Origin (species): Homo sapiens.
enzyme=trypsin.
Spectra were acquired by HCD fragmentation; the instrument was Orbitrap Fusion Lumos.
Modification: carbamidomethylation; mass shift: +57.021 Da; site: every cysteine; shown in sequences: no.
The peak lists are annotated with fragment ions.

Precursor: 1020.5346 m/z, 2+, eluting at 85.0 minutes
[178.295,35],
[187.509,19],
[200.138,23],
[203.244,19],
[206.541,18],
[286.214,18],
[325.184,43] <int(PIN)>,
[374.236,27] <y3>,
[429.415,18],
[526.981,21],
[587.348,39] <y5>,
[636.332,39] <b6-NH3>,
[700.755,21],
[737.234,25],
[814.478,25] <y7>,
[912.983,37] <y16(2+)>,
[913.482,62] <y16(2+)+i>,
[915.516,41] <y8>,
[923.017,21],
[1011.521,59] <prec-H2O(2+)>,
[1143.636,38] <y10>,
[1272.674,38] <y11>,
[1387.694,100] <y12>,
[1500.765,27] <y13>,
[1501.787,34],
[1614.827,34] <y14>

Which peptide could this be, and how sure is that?
* QSPINIDEDLTQVNVNLK (confident, 99%)